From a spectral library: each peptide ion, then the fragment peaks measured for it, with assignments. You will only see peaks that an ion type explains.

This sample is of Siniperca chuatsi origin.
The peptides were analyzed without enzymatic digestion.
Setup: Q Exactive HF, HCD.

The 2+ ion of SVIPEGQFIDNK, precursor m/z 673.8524
mz: 101.0715, I: 3, id: immonium Q
mz: 102.0555, I: 14, id: immonium E
mz: 120.0811, I: 58, id: immonium F
mz: 129.1025, I: 100, id: y1-H2O
mz: 130.0867, I: 7, id: y1-NH3
mz: 147.1130, I: 10, id: y1
mz: 159.1130, I: 12, id: a2
mz: 187.1079, I: 23, id: b2
mz: 261.1562, I: 6, id: y2
mz: 376.1838, I: 3, id: y3
mz: 524.2604, I: 12, id: y9++
mz: 821.4185, I: 5, id: y7
mz: 1047.5082, I: 11, id: y9
Est. probability: 99%

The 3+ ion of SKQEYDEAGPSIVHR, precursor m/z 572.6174
mz: 101.0712, I: 23, id: immonium Q
mz: 102.0554, I: 64, id: immonium E
mz: 110.0715, I: 45, id: immonium H
mz: 136.0759, I: 68, id: immonium Y
mz: 175.1192, I: 68, id: y1
mz: 198.1243, I: 19, id: b2-H2O
mz: 199.1079, I: 17, id: b2-NH3
mz: 216.1341, I: 53, id: b2
mz: 242.1141, I: 15, id: GPS internal
mz: 258.1089, I: 15, id: EAG internal
mz: 344.1939, I: 18, id: b3
mz: 354.7110, I: 100, id: y6++
mz: 383.2225, I: 61, id: y7++
mz: 411.2465, I: 84, id: y3
mz: 524.3316, I: 52, id: y4
mz: 611.3638, I: 81, id: y5
mz: 708.4163, I: 84, id: y6
mz: 751.3278, I: 17, id: b6
mz: 765.4368, I: 88, id: y7
mz: 836.4778, I: 26, id: y8
mz: 880.3613, I: 18, id: b7
Est. probability: 99%

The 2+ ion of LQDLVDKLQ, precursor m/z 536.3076
mz: 101.0711, I: 15, id: immonium Q
mz: 130.0502, I: 33, id: y1-NH3
mz: 147.0767, I: 53, id: y1
mz: 225.1235, I: 61, id: b2-NH3
mz: 242.1500, I: 100, id: b2
mz: 260.1614, I: 31, id: y2
mz: 328.1875, I: 29, id: DLV internal
mz: 340.1501, I: 22, id: b3-NH3
mz: 343.1980, I: 26, id: VDK internal
mz: 357.1744, I: 75, id: b3
mz: 357.2153, I: 15, id: DKL internal
mz: 388.2551, I: 41, id: y3
mz: 443.2123, I: 19, id: DLVD internal
mz: 470.7587, I: 34, id: y8-H2O++
mz: 503.2826, I: 72, id: y4
mz: 602.3533, I: 50, id: y5
mz: 715.4382, I: 22, id: y6
mz: 830.4622, I: 50, id: y7
Est. probability: 99%